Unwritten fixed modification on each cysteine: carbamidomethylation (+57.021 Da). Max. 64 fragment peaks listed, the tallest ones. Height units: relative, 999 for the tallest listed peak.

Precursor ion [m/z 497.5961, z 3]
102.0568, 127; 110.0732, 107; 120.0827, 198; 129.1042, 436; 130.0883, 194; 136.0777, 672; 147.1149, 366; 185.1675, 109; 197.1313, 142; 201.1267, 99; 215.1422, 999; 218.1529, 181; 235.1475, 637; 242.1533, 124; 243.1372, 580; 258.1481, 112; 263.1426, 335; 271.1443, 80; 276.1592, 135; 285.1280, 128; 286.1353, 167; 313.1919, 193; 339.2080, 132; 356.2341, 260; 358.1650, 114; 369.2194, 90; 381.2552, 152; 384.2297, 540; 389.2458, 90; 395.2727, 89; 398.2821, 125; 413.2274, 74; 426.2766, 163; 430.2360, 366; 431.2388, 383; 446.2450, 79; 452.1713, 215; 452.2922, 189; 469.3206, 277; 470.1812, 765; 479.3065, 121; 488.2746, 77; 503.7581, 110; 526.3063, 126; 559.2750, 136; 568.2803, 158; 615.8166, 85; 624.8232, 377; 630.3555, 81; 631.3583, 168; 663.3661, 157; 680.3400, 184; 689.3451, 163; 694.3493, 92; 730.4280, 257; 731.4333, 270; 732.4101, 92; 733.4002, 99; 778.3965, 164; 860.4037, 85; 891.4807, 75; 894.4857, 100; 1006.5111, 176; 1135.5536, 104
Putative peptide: IELEDIDHHLEK - confident
Explained intensity: 39% | Bonds covered: 11 of 11 | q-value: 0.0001 | Precursor neutral mass: 1489.766 Da
Explained peaks:
102.0568, 127 (imm(E)); 110.0732, 107 (imm(H)); 120.0827, 198 (none); 129.1042, 436 (y1-H2O); 130.0883, 194 (y1-NH3); 136.0777, 672 (none); 147.1149, 366 (y1); 185.1675, 109 (none); 197.1313, 142 (none); 201.1267, 99 (none); 215.1422, 999 (a2); 218.1529, 181 (none); 235.1475, 637 (none); 242.1533, 124 (none); 243.1372, 580 (b2); 258.1481, 112 (y2-H2O); 263.1426, 335 (none); 271.1443, 80 (none); 276.1592, 135 (y2); 285.1280, 128 (none); 286.1353, 167 (none); 313.1919, 193 (none); 339.2080, 132 (none); 356.2341, 260 (none); 358.1650, 114 (internal LED); 369.2194, 90 (none); 381.2552, 152 (none); 384.2297, 540 (none); 389.2458, 90 (y3); 395.2727, 89 (none); 398.2821, 125 (none); 413.2274, 74 (none); 426.2766, 163 (none); 430.2360, 366 (none); 431.2388, 383 (none); 446.2450, 79 (y7^2); 452.1713, 215 (none); 452.2922, 189 (none); 469.3206, 277 (none); 470.1812, 765 (none); 479.3065, 121 (none); 488.2746, 77 (none); 503.7581, 110 (y8^2); 526.3063, 126 (y4); 559.2750, 136 (y9-H2O^2); 568.2803, 158 (y9^2); 615.8166, 85 (y10-H2O^2); 624.8232, 377 (y10^2); 630.3555, 81 (none); 631.3583, 168 (none); 663.3661, 157 (y5); 680.3400, 184 (y11-H2O^2); 689.3451, 163 (y11^2); 694.3493, 92 (none); 730.4280, 257 (none); 731.4333, 270 (none); 732.4101, 92 (none); 733.4002, 99 (none); 778.3965, 164 (y6); 860.4037, 85 (none); 891.4807, 75 (y7); 894.4857, 100 (none); 1006.5111, 176 (y8); 1135.5536, 104 (y9)

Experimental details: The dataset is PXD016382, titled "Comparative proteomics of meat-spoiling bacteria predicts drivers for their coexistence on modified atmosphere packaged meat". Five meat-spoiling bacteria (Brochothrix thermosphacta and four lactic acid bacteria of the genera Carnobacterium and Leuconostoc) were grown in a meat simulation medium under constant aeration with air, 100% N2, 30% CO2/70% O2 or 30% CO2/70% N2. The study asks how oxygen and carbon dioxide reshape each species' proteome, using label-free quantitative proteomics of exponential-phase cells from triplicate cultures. The sample: material: bacterial cells; medium: meat simulation medium; time: exponential growth phase. The proteins underwent trypsin digestion. Instrument and fragmentation method: Q Exactive HF-X, HCD.